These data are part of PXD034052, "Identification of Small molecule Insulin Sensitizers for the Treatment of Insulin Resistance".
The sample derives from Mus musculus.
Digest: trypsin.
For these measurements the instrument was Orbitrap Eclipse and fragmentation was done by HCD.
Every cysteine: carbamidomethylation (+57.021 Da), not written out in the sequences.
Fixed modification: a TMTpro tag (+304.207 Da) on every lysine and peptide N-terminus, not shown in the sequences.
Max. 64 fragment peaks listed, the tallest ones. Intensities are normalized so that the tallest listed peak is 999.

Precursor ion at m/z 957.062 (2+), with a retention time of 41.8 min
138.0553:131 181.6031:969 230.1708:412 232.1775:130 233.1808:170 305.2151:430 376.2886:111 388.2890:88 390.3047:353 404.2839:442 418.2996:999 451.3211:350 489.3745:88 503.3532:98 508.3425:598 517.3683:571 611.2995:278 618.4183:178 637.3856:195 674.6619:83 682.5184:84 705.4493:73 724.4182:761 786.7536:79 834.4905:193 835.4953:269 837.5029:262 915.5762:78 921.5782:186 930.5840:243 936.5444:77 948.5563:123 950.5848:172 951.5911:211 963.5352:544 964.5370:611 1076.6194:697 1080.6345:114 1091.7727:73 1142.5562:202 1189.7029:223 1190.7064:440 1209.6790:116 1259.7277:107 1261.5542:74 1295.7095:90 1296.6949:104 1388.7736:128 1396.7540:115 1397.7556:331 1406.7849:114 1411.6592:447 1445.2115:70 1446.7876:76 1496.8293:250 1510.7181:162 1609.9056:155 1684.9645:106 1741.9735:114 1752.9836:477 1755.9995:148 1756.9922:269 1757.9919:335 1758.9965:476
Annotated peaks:
- y1 +K, 451.3211
- y2 +G, 508.3425
- y3 +E, 637.3856
- y4 +S, 724.4182
- y5 +I, 837.5029
- y6 +L, 950.5848
- y9 +SEE, 1295.7095
- y10 +T, 1396.7540
- b1 +L, 418.2996
- b2 +V, 517.3683
- b3 +T, 618.4183
- b4 +S, 705.4493
- b5 +E, 834.4905
- b6 +E, 963.5352
- b7 +L, 1076.6194
- b8 +I, 1189.7029
- a1, 390.3047
- a2, 489.3745
- prec-NH3(2+), 948.5563
- whole tag, 305.2151
- b6+i, 964.5370
Peptide call: LVTSEELISEGK
Match confidence: firm
Modifications: only the fixed ones
Chemical formula: C72[13C]14H147N15[15N]4O28
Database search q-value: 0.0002
From protein: ADP-sugar pyrophosphatase (Nudt5, Q9JKX6)
Protein positions: 15-26
Neutral mass: 1912.109 Da
Peptide ends: one end was not made by the enzyme